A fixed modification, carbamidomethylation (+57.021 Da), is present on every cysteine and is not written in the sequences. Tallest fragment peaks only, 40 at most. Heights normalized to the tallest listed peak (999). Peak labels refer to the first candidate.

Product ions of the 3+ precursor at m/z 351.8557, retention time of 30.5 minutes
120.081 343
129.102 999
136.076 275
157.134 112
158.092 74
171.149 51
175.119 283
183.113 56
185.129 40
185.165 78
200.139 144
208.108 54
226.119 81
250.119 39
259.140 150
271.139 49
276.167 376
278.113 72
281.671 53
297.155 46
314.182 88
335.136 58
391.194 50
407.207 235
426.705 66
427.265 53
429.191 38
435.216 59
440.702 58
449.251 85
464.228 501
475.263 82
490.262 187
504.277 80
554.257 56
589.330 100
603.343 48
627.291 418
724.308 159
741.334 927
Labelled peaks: imm. Y = 136.076 | a(2) = 157.134 | y(1)-17 = 158.092 | y(1) = 175.119 | b(2) = 185.129 | AK internal = 200.139 | NY-28 internal = 250.119 | y(2)-17 = 259.140 | y(2) = 276.167 | NY internal = 278.113 | AKN internal = 314.182 | NYG internal = 335.136 | y(3) = 407.207 | y(7)-17^2 = 426.705 | b(4) = 427.265 | y(7)^2 = 435.216 | y(4) = 464.228 | y(5) = 627.291 | y(6)-17 = 724.308 | y(6) = 741.334
What it could be: {"LAKNYGMTR": 0.99}
Calculated mass: 1052.5437 Da
Error: +1.5 ppm
Bond coverage: 7 of 8
Protein match: Toll-interacting protein (TOLLIP, Q9H0E2)
Taxon: Homo sapiens
Measured neutral mass: 1052.545 Da
Order not shown by the fragments: L1-A2

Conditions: The biological source of the sample is Homo sapiens. Conditions of this sample: clinical group: histologically normal; time: adult; material: gallbladder; extract: basic reversed-phase peptide fractionation; method: basic reversed-phase fractionation, LTQ Orbitrap Elite; fraction: 03. The sample was digested using trypsin. Dissociation method: HCD.